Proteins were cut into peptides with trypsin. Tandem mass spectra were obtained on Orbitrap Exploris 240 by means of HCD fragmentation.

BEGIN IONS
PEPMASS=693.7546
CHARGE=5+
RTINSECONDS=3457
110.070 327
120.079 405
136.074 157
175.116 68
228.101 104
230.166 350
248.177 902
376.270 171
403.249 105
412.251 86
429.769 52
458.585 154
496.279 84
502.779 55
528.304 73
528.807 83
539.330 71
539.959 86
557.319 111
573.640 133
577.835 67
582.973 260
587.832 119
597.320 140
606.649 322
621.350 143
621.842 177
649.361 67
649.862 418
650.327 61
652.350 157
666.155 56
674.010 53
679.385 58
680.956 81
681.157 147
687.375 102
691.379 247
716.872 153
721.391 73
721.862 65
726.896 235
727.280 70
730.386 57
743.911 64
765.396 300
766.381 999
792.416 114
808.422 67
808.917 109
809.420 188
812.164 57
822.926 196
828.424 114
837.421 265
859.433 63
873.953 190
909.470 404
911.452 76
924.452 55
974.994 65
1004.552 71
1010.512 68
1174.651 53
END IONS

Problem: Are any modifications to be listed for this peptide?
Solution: Yes. Modification entry: a TMT 6/10/11-plex tag on the N-terminus, a TMT 6/10/11-plex tag on K3 and a TMT 6/10/11-plex tag on K24.

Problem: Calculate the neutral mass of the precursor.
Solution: That works out to 3463.737 Da: (m/z − 1.00728) × 5.

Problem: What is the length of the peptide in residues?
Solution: Number of residues: 27.

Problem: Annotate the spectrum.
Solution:
175.116 → y(1)
1004.552 → y(7)
502.779 → y(7)++
1174.651 → y(9)
587.832 → y(9)++
652.350 → y(10)++
716.872 → y(11)++
765.396 → y(12)++
808.917 → y(13)++
837.421 → y(14)++
403.249 → b(3)++
528.807 → b(6)++
557.319 → b(7)++
621.842 → b(8)++
766.381 → b(11)++
822.926 → b(12)++
828.424 → y(14)-H2O++
120.079 → immonium F
230.166 → whole tag
809.420 → y(13)++ 13C

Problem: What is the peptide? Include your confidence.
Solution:
* [TMT6plex]-SMK[TMT6plex]PPGGESSDLFGSPEEGISSSK[TMT6plex]PNR (firm)

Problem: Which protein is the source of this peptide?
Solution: Jupiter microtubule associated homolog 2 (Jpt2, Q6PGH2), residues 16 to 42.